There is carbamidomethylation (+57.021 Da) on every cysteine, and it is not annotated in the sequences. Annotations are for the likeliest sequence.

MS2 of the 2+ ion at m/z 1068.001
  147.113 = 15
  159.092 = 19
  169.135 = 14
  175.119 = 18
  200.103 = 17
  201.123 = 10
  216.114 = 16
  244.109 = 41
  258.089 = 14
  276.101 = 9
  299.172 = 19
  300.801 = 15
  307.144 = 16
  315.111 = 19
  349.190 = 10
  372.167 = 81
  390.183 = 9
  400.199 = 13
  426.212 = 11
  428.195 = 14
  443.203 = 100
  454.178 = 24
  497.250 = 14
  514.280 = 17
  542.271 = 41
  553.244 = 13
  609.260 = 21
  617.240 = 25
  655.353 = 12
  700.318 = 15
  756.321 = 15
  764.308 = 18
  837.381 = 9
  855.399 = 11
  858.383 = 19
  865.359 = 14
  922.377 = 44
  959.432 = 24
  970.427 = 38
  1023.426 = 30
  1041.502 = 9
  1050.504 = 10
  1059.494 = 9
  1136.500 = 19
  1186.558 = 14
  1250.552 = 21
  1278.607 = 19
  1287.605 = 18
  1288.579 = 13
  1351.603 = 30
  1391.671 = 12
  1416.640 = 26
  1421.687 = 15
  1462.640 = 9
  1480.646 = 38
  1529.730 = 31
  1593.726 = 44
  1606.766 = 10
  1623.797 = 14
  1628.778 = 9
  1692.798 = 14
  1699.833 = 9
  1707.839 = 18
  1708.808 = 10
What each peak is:
* 147.113 = y1 +K
* 307.144 = y2 +C
* 454.178 = y3 +M(+15.99)
* 617.240 = y4 +Y
* 764.308 = y5 +F
* 865.359 = y6 +T
* 922.377 = y7 +G
* 1023.426 = y8 +T
* 1136.500 = y9 +L
* 1250.552 = y10 +N
* 1351.603 = y11 +T
* 1480.646 = y12 +E
* 1593.726 = y13 +I
* 1692.798 = y14 +V
* 244.109 = b2 +GW
* 372.167 = b3 +Q
* 443.203 = b4 +A
* 542.271 = b5 +V
* 655.353 = b6 +I
* 390.183 = y3-CH4SO
* 553.244 = y4-CH4SO
* 858.383 = y7-CH4SO
* 959.432 = y8-CH4SO
* 1186.558 = y10-CH4SO
* 1287.605 = y11-CH4SO
* 1416.640 = y12-CH4SO
* 1462.640 = y12-H2O
* 1529.730 = y13-CH4SO
* 1699.833 = y15-CH4SO
* 216.114 = a2
* 514.280 = a5
* 1059.494 = p-NH3++
* 200.103 = internal QA
* 299.172 = internal QAV
* 159.092 = Imm-W
Suggested sequence: GWQAVIETNLTGTFYM(+15.99)CK, probability 99%
Modifications: oxidation on M16
Calculated mass: 2133.9863 Da
Matched intensity: 69%
Bonds covered: 16 of 17
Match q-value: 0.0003
From protein: Peroxisomal trans-2-enoyl-CoA reductase (Pecr, Q9WVK3)
Residues whose order the peaks leave open: G1-W2

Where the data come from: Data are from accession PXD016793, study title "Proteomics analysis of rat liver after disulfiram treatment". This one is from Rattus norvegicus. The sample: strain: Sprague-Dawley; material: liver; treatment: none (standard diet alone); dose: 0 mg/kg body weight; medium: standard diet; time: 12 weeks. Enzymatic digestion was performed using trypsin. Instrument: Q Exactive, HCD.